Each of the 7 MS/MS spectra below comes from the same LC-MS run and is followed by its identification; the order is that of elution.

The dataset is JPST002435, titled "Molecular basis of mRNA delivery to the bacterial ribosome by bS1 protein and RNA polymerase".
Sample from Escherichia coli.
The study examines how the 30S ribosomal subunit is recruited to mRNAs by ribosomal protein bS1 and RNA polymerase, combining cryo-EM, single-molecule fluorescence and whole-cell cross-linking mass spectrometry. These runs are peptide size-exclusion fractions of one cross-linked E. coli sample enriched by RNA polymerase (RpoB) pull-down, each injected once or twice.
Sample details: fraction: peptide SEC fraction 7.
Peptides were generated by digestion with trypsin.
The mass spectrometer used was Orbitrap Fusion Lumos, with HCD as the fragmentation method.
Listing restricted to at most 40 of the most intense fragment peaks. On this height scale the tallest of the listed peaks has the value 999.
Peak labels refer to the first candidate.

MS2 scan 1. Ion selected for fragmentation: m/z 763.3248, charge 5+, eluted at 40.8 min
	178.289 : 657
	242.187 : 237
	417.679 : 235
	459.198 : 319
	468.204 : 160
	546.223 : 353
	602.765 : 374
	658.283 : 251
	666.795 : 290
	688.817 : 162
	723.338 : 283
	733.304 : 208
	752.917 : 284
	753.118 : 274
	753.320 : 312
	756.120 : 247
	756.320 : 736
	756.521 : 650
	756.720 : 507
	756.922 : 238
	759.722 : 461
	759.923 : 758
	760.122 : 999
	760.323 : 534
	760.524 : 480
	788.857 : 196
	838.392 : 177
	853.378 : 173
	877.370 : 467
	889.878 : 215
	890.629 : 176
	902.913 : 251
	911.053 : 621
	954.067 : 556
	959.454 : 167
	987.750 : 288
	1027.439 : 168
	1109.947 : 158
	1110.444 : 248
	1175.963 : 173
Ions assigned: {"417.679": "b8-H2O²⁺", "468.204": "b9-H2O²⁺", "546.223": "y9²⁺", "602.765": "y10²⁺", "658.283": "y11-NH3²⁺", "666.795": "y11²⁺", "723.338": "y12²⁺", "733.304": "b7-H2O", "759.722": "precursor-H2O⁵⁺", "759.923": "precursor-NH3⁵⁺", "760.122": "precursor-NH3⁵⁺ 13C", "760.323": "precursor-NH3⁵⁺ 13C2", "760.524": "precursor-NH3⁵⁺ 13C3", "788.857": "y13²⁺", "853.378": "y14²⁺", "877.370": "y22³⁺", "911.053": "y23³⁺", "954.067": "y24³⁺", "987.750": "y25³⁺", "1027.439": "y9-CH4SO", "1109.947": "b20-H2O²⁺", "1110.444": "b20-NH3²⁺", "1175.963": "b21-NH3²⁺"}
Putative peptide: EQGHQGNTTETGGYHYSMEEMLQLGQHC[Carbamidomethyl]SM[Oxidation]AER
Estimated confidence: 0.90
Precursor neutral mass: 3811.588 Da

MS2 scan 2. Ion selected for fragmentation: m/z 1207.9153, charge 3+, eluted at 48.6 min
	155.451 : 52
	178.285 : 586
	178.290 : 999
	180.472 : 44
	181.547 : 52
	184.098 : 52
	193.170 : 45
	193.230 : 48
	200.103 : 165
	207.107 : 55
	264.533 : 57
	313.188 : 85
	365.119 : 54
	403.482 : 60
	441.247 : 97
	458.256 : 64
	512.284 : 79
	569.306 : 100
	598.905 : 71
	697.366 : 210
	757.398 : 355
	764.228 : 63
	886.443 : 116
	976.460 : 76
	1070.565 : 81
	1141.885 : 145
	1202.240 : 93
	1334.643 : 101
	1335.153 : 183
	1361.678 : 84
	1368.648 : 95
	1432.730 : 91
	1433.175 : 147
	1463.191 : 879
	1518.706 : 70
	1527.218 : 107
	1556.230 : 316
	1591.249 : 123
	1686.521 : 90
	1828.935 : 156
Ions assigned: {"200.103": "b2", "313.188": "b3", "441.247": "b4", "512.284": "b5", "569.306": "b6", "697.366": "b7", "757.398": "y7", "886.443": "y8", "1070.565": "y10", "1202.240": "precursor-NH3³⁺", "1334.643": "y25²⁺", "1335.153": "y25²⁺ 13C", "1361.678": "y12", "1368.648": "b26²⁺", "1432.730": "y13", "1433.175": "b27²⁺", "1463.191": "y27²⁺", "1518.706": "y28-NH3²⁺", "1527.218": "y28²⁺", "1591.249": "y30²⁺", "1828.935": "y17"}
Putative peptide: AQLQAGQPC[Carbamidomethyl]PLC[Carbamidomethyl]GSTSHPAVEAYQALEPGVNQSR
Estimated confidence: 0.90
Precursor neutral mass: 3620.724 Da

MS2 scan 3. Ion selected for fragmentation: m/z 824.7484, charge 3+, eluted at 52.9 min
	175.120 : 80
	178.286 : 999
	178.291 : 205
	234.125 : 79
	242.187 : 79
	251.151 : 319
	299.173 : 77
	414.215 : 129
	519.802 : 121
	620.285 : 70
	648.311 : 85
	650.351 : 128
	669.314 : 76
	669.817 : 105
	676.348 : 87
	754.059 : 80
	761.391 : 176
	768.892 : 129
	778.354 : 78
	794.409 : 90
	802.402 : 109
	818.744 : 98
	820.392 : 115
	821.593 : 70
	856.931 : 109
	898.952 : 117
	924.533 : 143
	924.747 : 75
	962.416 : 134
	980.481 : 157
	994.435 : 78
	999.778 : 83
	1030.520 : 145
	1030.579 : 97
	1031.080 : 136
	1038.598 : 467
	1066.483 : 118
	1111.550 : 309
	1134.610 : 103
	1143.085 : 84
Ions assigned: {"251.151": "b2", "414.215": "b3", "676.348": "b5", "761.391": "y7", "768.892": "y14²⁺", "818.744": "precursor-H2O³⁺", "898.952": "y16²⁺", "980.481": "y17²⁺", "1111.550": "y19²⁺"}
Putative peptide: LHYVYPYPHVDDVIPLM[Oxidation]AEGK
Estimated confidence: 0.90
Precursor neutral mass: 2471.223 Da

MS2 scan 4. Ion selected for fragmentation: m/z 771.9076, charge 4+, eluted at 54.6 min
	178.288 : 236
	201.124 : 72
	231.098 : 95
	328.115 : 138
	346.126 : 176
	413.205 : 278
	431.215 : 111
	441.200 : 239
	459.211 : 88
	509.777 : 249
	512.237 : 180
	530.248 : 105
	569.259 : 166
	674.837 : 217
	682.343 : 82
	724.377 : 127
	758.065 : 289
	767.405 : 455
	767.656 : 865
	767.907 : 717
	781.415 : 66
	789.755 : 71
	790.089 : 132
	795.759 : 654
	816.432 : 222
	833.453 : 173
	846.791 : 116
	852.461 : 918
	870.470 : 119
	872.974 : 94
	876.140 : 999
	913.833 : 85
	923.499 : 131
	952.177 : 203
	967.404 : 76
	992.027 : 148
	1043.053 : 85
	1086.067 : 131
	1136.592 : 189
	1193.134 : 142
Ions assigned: {"231.098": "b2", "328.115": "b3-H2O", "346.126": "b3", "431.215": "y11³⁺", "441.200": "b4-H2O", "459.211": "b4", "509.777": "y8²⁺", "512.237": "b5-H2O", "530.248": "b5", "569.259": "b6-H2O", "674.837": "y12²⁺", "682.343": "b7-H2O", "724.377": "y13²⁺", "758.065": "y21³⁺", "767.405": "precursor-H2O⁴⁺", "767.656": "precursor-NH3⁴⁺", "767.907": "precursor-NH3⁴⁺ 13C", "795.759": "y22³⁺", "816.432": "y15²⁺", "833.453": "y23³⁺", "852.461": "y24³⁺", "872.974": "y16²⁺", "876.140": "y25³⁺", "913.833": "y26³⁺", "923.499": "y17²⁺", "952.177": "y27³⁺", "992.027": "y18²⁺", "1086.067": "y20²⁺", "1136.592": "y21²⁺", "1193.134": "y22²⁺"}
Putative peptide: ETDIAGILTSTHTIALVGASDKPDRPSYR
Estimated confidence: 0.99
Precursor neutral mass: 3083.601 Da

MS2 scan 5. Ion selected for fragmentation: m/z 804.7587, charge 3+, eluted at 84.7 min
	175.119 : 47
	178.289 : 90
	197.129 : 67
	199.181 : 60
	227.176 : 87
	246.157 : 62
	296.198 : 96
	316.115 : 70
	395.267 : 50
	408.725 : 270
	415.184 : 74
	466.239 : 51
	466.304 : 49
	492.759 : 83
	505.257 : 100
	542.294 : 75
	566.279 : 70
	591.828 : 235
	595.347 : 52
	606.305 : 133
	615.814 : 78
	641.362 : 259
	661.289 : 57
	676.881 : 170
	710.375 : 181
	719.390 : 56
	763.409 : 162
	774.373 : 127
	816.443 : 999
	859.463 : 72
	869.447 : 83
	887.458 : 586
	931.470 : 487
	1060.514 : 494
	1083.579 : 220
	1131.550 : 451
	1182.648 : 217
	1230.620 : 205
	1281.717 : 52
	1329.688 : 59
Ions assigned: {"175.119": "y1", "197.129": "internal PV", "199.181": "a2", "227.176": "b2", "246.157": "y2", "296.198": "internal PVV", "316.115": "internal AED", "395.267": "internal PVVV", "408.725": "y7²⁺", "415.184": "internal VAED", "466.239": "y8²⁺", "466.304": "internal PVVVA", "505.257": "y4", "566.279": "y10²⁺", "595.347": "internal PVVVAE", "606.305": "y5", "615.814": "y11²⁺", "719.390": "y6", "763.409": "y14²⁺", "774.373": "b7", "816.443": "y7", "859.463": "a8", "869.447": "b8-H2O", "887.458": "b8", "931.470": "y8", "1060.514": "y9", "1083.579": "b10", "1131.550": "y10", "1182.648": "b11", "1230.620": "y11", "1281.717": "b12", "1329.688": "y12"}
Putative peptide: LLMEETGIPVVVAEDPLTC[Carbamidomethyl]VAR
Estimated confidence: 0.99
Precursor neutral mass: 2411.254 Da

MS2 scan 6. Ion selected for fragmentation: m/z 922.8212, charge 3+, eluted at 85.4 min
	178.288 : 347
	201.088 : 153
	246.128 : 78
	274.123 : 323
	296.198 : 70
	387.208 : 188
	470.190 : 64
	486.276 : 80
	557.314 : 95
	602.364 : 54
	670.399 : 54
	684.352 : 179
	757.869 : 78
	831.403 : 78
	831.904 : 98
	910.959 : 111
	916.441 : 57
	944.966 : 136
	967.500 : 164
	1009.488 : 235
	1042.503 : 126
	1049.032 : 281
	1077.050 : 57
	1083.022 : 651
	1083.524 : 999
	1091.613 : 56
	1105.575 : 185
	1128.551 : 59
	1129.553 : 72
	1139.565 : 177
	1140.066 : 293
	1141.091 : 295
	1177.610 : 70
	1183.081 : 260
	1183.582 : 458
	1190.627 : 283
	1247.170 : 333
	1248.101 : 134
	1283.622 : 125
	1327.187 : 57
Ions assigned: {"246.128": "a2", "274.123": "b2", "387.208": "b3", "486.276": "b4", "557.314": "b5", "670.399": "b6", "910.959": "y17²⁺", "967.500": "y18²⁺", "1049.032": "y19²⁺", "1091.613": "y10", "1105.575": "y20²⁺", "1141.091": "y21²⁺", "1190.627": "y22²⁺", "1247.170": "y23²⁺", "1327.187": "y24²⁺"}
Putative peptide: IC[Carbamidomethyl]IVALYLEQDDGGKGILNALYEAK
Estimated confidence: 0.90
Precursor neutral mass: 2765.442 Da

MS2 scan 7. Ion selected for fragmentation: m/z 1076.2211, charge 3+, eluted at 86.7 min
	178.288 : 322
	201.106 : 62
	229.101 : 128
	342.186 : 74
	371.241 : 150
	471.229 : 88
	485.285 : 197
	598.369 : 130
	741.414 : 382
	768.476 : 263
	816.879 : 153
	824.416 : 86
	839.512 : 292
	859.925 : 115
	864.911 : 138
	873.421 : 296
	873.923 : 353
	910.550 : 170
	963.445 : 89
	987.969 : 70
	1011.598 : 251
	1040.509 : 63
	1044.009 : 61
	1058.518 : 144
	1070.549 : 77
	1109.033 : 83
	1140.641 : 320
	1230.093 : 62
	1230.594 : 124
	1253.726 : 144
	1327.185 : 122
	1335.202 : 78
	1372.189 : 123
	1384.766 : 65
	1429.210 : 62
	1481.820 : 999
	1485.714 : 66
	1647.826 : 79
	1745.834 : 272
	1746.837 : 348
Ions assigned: {"201.106": "internal PM-CO", "229.101": "internal PM", "342.186": "internal LPM", "371.241": "y3", "471.229": "internal PMIE", "485.285": "y4", "598.369": "y5", "741.414": "y14²⁺", "768.476": "y7", "816.879": "b14²⁺", "839.512": "y8", "864.911": "b15-NH3²⁺", "873.421": "b15²⁺", "873.923": "b15²⁺ 13C", "910.550": "y9", "1011.598": "y10", "1044.009": "b18²⁺", "1070.549": "precursor-NH3³⁺", "1140.641": "y11", "1230.093": "b22²⁺", "1230.594": "b22²⁺ 13C", "1253.726": "y12", "1384.766": "y13", "1481.820": "y14", "1745.834": "b15", "1746.837": "b15 13C"}
Putative peptide: YPHLPYQFQASENGLPMIETAAGLLNPVR
Estimated confidence: 0.90
Precursor neutral mass: 3225.641 Da